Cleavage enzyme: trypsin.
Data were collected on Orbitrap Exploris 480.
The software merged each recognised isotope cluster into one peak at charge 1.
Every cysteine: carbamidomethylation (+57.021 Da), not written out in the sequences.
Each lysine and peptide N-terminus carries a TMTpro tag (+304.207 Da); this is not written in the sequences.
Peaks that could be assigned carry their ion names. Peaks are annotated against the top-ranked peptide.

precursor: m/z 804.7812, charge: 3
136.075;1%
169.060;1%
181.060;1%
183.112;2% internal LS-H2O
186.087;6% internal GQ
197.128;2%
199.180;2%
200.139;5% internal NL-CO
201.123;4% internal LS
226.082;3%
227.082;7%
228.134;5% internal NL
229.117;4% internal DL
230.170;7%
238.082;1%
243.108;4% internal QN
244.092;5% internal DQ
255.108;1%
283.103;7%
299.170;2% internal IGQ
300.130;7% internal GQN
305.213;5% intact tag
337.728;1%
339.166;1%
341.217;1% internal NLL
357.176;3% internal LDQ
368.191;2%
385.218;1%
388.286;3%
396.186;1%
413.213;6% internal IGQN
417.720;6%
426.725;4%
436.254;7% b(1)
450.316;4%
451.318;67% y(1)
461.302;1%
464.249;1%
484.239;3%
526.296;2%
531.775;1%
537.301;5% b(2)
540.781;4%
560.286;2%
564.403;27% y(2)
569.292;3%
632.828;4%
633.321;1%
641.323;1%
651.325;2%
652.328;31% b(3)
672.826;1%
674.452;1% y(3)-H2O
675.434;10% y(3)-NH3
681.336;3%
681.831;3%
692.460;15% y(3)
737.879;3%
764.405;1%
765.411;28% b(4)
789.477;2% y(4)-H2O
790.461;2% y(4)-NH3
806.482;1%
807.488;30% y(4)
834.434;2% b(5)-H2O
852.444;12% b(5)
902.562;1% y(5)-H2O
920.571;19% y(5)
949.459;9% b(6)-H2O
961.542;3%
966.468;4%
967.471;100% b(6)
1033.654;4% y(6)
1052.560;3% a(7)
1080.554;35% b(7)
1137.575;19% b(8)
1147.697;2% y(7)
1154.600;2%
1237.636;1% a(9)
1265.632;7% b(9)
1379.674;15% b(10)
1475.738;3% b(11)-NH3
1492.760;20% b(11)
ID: MTDLSDIGQNLLDQIK
How sure: secure
Monoisotopic mass: 2411.3227 Da | Error: -0.4 ppm | Intensity explained: 84% | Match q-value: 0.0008 | Termini: one end was not made by the enzyme | Order not shown by the fragments: none